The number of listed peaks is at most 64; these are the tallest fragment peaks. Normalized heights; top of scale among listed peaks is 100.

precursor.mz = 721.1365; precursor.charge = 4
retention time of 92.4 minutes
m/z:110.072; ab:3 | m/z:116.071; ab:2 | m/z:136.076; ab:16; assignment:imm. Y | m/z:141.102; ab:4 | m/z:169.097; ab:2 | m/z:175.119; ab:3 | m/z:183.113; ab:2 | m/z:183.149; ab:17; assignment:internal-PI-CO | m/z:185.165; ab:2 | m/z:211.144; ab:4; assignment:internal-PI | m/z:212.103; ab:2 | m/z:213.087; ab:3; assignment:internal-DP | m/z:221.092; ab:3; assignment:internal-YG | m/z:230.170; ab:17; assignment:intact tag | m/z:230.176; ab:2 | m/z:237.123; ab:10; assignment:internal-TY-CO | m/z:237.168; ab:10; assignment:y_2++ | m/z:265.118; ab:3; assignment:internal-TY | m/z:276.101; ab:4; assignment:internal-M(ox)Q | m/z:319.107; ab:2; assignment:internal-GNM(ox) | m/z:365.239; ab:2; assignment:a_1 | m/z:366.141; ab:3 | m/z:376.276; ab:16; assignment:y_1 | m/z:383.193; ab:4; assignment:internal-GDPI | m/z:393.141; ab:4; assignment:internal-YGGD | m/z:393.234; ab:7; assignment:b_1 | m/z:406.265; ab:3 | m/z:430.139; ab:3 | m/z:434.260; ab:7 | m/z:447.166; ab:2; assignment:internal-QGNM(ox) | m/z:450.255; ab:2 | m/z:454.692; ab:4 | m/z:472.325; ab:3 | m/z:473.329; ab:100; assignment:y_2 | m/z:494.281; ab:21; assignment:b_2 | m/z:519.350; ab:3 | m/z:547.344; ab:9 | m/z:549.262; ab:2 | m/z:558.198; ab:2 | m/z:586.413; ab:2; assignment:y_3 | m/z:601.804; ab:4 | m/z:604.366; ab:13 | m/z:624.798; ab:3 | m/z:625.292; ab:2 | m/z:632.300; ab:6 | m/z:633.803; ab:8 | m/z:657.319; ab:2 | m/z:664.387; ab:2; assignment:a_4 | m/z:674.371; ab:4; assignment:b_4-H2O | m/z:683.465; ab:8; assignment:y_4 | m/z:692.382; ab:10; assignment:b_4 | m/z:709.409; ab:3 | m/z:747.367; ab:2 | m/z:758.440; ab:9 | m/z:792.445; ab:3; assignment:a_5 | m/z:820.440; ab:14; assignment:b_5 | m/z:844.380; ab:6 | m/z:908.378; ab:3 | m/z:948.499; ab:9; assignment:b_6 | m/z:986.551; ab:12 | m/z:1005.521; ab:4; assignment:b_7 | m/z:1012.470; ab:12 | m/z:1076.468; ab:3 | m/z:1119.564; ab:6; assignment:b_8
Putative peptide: (tmt)-YTPTQQGNM(ox)QVLVTYGGDPIPK(tmt) (confidence 99%)
Modifications: a TMT 6/10/11-plex tag on the N-terminus, oxidation on M9 and a TMT 6/10/11-plex tag on K22
Chemical formula: C123[13C]8H207N29[15N]2O39S
Precursor mass error: +2.5 ppm
Protein: Filamin-B (FLNB, O75369)
Order not shown by the fragments: P3-T4, M9-D18

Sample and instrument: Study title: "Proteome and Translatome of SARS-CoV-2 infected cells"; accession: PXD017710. The sample was obtained from Homo sapiens. Sample details: run type: fraction series; material: cells; fraction: 5. The sample was digested using trypsin. Acquired on Q Exactive HF with HCD.